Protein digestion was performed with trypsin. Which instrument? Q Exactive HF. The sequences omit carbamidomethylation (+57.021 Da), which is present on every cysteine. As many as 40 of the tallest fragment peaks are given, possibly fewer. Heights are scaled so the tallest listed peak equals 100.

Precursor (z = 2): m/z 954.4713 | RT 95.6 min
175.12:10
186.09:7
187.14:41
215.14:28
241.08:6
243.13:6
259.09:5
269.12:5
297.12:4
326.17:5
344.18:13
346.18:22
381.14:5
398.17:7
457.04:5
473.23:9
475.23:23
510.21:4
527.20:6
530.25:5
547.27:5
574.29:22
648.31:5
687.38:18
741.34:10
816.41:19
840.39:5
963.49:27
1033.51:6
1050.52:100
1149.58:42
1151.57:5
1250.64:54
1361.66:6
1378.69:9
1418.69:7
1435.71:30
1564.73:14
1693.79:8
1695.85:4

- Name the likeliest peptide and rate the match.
  - TLEEGQTVSFEIVEGNR | 99%

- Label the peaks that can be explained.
  y1 at 175.12; internal GQ at 186.09; a2 at 187.14; b2 at 215.14; internal EE-H2O at 241.08; internal LE at 243.13; internal EE at 259.09; b3-H2O at 326.17; b3 at 344.18; y3 at 346.18; b4 at 473.23; y4 at 475.23; b5 at 530.25; y5 at 574.29; y6 at 687.38; b7-H2O at 741.34; y7 at 816.41; b8-H2O at 840.39; y8 at 963.49; y9-NH3 at 1033.51; y9 at 1050.52; y10 at 1149.58; y11 at 1250.64; y12-NH3 at 1361.66; y12 at 1378.69; y13-NH3 at 1418.69; y13 at 1435.71; y14 at 1564.73; y15 at 1693.79